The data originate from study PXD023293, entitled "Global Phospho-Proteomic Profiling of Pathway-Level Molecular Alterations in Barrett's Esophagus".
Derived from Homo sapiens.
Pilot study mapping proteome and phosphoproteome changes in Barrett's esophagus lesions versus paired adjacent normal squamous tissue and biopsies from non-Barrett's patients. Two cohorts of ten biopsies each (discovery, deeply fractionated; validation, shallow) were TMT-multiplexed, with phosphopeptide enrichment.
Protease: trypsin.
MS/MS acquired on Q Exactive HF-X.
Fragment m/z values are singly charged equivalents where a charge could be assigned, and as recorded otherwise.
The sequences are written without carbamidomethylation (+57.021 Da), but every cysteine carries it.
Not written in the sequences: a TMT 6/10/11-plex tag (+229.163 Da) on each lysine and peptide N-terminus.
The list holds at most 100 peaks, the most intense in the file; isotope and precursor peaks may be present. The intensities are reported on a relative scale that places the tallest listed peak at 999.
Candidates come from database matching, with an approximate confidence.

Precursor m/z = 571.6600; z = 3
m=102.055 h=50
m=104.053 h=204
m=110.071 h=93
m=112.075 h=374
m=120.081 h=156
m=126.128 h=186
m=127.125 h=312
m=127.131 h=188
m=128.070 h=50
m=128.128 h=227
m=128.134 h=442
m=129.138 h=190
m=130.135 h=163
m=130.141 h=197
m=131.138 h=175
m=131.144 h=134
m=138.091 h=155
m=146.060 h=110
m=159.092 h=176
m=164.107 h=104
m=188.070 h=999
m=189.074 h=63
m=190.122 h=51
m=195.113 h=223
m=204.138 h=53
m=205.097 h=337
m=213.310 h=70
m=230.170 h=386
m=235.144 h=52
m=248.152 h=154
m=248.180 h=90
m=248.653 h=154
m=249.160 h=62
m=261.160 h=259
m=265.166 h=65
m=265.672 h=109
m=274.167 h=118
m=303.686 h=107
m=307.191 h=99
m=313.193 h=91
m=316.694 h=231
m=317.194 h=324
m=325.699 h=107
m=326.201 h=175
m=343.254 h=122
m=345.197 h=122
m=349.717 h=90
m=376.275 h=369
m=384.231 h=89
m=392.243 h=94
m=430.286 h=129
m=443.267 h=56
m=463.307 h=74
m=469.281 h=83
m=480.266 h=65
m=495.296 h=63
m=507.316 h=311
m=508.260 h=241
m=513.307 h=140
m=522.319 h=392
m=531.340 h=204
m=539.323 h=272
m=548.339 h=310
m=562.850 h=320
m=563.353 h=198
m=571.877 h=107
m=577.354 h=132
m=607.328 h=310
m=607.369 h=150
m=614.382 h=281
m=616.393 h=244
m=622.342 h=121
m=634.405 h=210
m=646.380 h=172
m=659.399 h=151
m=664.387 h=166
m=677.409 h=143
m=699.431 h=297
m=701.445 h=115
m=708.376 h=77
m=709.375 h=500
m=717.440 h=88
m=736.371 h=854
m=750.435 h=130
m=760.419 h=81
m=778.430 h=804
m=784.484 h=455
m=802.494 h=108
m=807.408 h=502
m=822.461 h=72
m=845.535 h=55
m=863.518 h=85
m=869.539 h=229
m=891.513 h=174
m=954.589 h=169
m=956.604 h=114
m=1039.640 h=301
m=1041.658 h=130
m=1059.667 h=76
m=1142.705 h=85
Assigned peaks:
376.275  y(1)
507.316  y(2)
622.342  y(3)
709.375  y(4)
822.461  y(5)
343.254  b(1)
430.286  b(2)
577.354  b(3)
664.387  b(4)
778.430  b(5)
891.513  b(6)
646.380  b(4)-H2O
760.419  b(5)-H2O
750.435  a(5)
863.518  a(6)
104.053  imm M
120.081  imm F
230.170  tag ion
126.128  tag reporter
127.125  tag reporter
127.131  tag reporter
128.128  tag reporter
128.134  tag reporter
129.138  tag reporter
130.135  tag reporter
130.141  tag reporter
131.138  tag reporter
131.144  tag reporter
Interpretation: ISFSNIISDMK (99%)
Modified residues: only the fixed ones | Elemental formula: C71[13C]8H131N15[15N]2O22S | Precursor error: -0.2 ppm | Share of listed intensity explained: 32% | Backbone bonds with an ion: 10 of 10 | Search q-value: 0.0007 | Protein: Small ribosomal subunit protein mS31 (MRPS31, Q92665) | Measured neutral mass: 1711.958 Da | Order taken from the database: none